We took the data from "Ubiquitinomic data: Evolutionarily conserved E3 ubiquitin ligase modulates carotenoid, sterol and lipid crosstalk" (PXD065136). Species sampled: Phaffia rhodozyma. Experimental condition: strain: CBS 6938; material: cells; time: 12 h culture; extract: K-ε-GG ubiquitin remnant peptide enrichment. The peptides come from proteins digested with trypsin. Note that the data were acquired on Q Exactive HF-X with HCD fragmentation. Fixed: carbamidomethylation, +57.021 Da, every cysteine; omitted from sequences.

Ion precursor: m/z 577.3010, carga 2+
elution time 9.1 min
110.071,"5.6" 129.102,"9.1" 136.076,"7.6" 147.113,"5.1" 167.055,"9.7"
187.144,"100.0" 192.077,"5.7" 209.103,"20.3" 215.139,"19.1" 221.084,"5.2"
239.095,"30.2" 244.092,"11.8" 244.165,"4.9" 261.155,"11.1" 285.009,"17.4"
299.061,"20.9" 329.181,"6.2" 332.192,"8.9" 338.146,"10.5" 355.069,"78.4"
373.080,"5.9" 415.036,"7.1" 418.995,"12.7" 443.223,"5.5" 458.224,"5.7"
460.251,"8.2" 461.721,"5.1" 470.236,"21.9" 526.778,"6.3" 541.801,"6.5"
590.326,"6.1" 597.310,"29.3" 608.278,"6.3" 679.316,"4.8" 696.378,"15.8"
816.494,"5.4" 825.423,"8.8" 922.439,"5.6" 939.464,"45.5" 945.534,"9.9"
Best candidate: TINEVHQAGGK [0.99]
Modifications: none
Formula: C48H80N16O17
Bond coverage: 9 of 10
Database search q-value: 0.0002
Peak identities: 110.071 -> immonium H; 129.102 -> y1-H2O; 147.113 -> y1; 187.144 -> a2; 215.139 -> b2; 244.092 -> NE internal; 261.155 -> y3; 329.181 -> b3; 332.192 -> y4; 443.223 -> y5-NH3; 458.224 -> b4; 460.251 -> y5; 461.721 -> y9-NH3²⁺; 470.236 -> y9²⁺; 526.778 -> y10²⁺; 597.310 -> y6; 696.378 -> y7; 825.423 -> y8; 922.439 -> y9-NH3; 939.464 -> y9